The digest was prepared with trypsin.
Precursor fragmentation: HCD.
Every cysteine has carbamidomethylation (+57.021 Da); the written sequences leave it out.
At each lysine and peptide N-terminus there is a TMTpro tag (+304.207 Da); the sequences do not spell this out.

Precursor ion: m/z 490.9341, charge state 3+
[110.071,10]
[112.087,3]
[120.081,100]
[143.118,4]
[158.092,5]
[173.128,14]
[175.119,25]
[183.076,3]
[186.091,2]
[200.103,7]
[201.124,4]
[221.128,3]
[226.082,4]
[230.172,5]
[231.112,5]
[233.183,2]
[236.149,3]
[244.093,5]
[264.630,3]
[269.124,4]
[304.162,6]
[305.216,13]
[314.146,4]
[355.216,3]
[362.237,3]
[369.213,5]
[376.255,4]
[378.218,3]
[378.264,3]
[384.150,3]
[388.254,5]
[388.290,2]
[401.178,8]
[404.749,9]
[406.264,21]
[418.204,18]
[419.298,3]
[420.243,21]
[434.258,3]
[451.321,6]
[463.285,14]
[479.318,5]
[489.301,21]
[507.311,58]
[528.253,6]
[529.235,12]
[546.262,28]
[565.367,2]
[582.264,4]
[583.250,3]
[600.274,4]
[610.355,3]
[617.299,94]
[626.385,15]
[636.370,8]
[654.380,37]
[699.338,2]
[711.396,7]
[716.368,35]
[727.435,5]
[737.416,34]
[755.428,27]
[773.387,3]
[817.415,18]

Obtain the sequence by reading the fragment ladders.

In neutral form, the 3+ precursor at m/z 490.9341 has a mass of 1469.780 Da.

For the y series, read from the C-terminus and start from water plus a proton (19.018):
y1 175.119: +156.101 = R
y2 304.162: +129.043 = E
y3 418.204: +114.042 = N
y4 546.262: +128.058 = Q
y5 617.299: +71.037 = A
y6 716.368: +99.069 = V
y7 817.415: +101.047 = T
Remaining mass between the last y ion and MH+: 653.37 = a gap, not read here

b series, read from the N-terminus, beginning at a proton (1.007):
b1 406.264: +405.257 = T with the terminal +304.21
b2 507.311: +101.047 = T
b3 654.380: +147.069 = F
b4 755.428: +101.048 = T

Sequence matched: TTFTVAQNER (theoretical mass 1469.780 Da).

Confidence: 99%
Assignments:
mz,ion
112.09,imm R-NH3
120.08,imm F
158.09,y1-NH3
173.13,internal-TV-CO
175.12,y1
200.10,internal-AQ
201.12,internal-TV
226.08,internal-NE-H2O
244.09,internal-NE
264.63,y4-H2O 2+
304.16,y2
305.22,intact tag
314.15,internal-AQN
378.26,a1
401.18,y3-NH3
406.26,b1
418.20,y3
479.32,a2
489.30,b2-H2O
507.31,b2
528.25,y4-H2O
529.24,y4-NH3
546.26,y4
600.27,y5-NH3
617.30,y5
626.39,a3
636.37,b3-H2O
654.38,b3
699.34,y6-NH3
716.37,y6
727.44,a4
737.42,b4-H2O
755.43,b4
817.42,y7